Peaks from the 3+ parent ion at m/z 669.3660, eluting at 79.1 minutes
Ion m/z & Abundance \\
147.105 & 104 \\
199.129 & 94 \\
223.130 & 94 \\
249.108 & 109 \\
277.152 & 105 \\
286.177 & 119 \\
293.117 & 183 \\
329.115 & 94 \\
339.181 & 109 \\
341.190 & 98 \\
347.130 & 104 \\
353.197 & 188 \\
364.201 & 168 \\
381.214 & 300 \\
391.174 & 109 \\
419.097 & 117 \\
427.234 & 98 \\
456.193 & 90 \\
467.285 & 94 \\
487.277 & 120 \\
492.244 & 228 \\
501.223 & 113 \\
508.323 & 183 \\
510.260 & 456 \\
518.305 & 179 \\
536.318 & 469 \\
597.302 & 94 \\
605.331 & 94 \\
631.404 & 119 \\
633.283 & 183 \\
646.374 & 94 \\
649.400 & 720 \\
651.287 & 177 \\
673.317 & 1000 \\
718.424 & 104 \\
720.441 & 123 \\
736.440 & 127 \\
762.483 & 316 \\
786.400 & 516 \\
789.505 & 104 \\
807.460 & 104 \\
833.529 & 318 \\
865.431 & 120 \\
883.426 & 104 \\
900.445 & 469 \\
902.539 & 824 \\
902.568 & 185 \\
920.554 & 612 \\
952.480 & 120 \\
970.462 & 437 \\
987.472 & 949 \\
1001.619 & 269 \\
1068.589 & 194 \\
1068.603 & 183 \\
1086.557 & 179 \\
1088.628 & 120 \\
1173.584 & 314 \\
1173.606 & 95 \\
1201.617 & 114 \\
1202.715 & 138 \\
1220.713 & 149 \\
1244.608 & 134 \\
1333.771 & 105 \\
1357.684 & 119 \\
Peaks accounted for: 381.214 [y_3 +YAK], 510.260 [y_4 +E], 673.317 [y_5 +Y], 786.400 [y_6 +L], 900.445 [y_7 +N], 987.472 [y_8 +S], 1086.557 [y_9 +V], 1173.584 [y_10 +S], 1244.608 [y_11 +A], 1357.684 [y_12 +L], 286.177 [b_3 +IAT], 536.318 [b_5 +IH], 649.400 [b_6 +I], 762.483 [b_7 +L], 833.529 [b_8 +A], 920.554 [b_9 +S], 1220.713 [b_12 +VSN], 1333.771 [b_13 +L], 492.244 [y_4-H2O], 883.426 [y_7-NH3], 970.462 [y_8-NH3], 518.305 [b_5-H2O], 631.404 [b_6-H2O], 902.539 [b_9-H2O], 1001.619 [b_10-H2O], 1088.628 [b_11-H2O], 508.323 [a_5], 277.152 [LY internal]
Match: IATIHILASVSNLYEYAK (99%)
Modified residues: none; Molecular formula: C93H148N22O27; Monoisotopic mass: 2005.0884 Da; Error: -6.1 ppm; Cleavages seen: 12 of 17; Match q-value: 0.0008; Measured neutral mass: 2005.076 Da

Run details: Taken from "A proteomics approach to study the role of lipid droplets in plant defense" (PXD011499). Sample from Arabidopsis thaliana. The sample: material: leaf lipid droplets. The sample was digested using trypsin. Acquisition was done on TripleTOF 5600.